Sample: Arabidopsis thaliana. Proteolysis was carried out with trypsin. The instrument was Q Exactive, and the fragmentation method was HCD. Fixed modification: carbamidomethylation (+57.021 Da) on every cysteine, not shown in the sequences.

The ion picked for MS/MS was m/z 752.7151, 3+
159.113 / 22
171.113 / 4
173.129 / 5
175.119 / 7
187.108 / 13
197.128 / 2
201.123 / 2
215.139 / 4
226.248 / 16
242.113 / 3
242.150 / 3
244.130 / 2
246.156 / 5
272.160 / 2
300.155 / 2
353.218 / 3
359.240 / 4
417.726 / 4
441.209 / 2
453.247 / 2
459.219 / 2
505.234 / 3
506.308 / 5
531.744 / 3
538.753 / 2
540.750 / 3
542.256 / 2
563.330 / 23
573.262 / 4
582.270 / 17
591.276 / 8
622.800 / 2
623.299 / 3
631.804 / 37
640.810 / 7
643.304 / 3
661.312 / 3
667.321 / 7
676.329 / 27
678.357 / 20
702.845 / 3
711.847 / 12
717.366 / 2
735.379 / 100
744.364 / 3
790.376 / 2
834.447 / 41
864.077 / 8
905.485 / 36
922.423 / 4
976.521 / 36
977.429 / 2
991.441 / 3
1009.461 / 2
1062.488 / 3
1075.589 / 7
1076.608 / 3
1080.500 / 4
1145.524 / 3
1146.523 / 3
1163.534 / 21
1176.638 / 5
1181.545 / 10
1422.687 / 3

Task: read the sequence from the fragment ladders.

Converting the precursor at m/z 752.7151 (3+) to neutral mass gives 2255.123 Da.

y-ion ladder, read starting at the C-terminus, from H2O plus a proton (19.018):
y1 175.119: +156.101 = R
y2 246.156: +71.037 = A
y3 359.240: +113.084 = L/I
y4 506.308: +147.068 = F
y5 563.330: +57.022 = G
y6 678.357: +115.027 = D
y7 735.379: +57.022 = G
y8 834.447: +99.068 = V
y9 905.485: +71.038 = A
y10 976.521: +71.036 = A
y11 1075.589: +99.068 = V
y12 1176.638: +101.049 = T
MH+ exceeds the last y ion by 1079.49, corresponding to a gap, not read here

The b series is read from the N-terminus and starts from a proton (1.007):
b2 187.108: +186.101 = a gap (could be S + V, in either order)
b3 244.130: +57.022 = G
b(n) 459.219: +215.089 = a gap (could be N + T, or Q + S, in either order)
b(n) 661.312: +202.093 = a gap (could be A + M, or T + T, in either order)
b(n) 922.423: +261.111 = a gap (could be F + N, in either order)
b(n) 1009.461: +87.038 = S
b(n) 1080.500: +71.039 = A
b(n) 1181.545: +101.045 = T
b(n) 1422.687: +241.142 = a gap (could be L/I + Q, in either order)

Combined: <186.101>G<215.089><202.093><261.111>SATVAAVGDGFLAR. These steps give only the mass of each gap. Mass does not tell L from I, so L stands for either.

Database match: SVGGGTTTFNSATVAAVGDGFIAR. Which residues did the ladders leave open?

- SV: calculated 186.100, observed 186.101
- GGT: calculated 215.091, observed 215.089
- TT: calculated 202.095, observed 202.093
- FN: calculated 261.111, observed 261.111
Calculated mass 2255.118 Da; observed 2255.123 Da.

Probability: 0.99
What each peak is: 175.119 is y1 +R, 246.156 is y2 +A, 359.240 is y3 +I, 506.308 is y4 +F, 563.330 is y5 +G, 678.357 is y6 +D, 735.379 is y7 +G, 834.447 is y8 +V, 417.726 is y8 2+, 905.485 is y9 +A, 453.247 is y9 2+, 976.521 is y10 +A, 1075.589 is y11 +V, 1176.638 is y12 +T, 187.108 is b2 +SV, 244.130 is b3 +G, 459.219 is b6 +GGT, 661.312 is b8 +TT, 922.423 is b10 +FN, 1009.461 is b11 +S, 1080.500 is b12 +A, 1181.545 is b13 +T, 1422.687 is b16 +VAA, 717.366 is y7-H2O, 441.209 is b6-H2O, 542.256 is b7-H2O, 643.304 is b8-H2O, 790.376 is b9-H2O, 991.441 is b11-H2O, 1062.488 is b12-H2O, 1163.534 is b13-H2O, 159.113 is a2, 171.113 is int(VA), 173.129 is int(TV-CO), 201.123 is int(TV), 242.150 is int(VAA), 272.160 is int(ATV)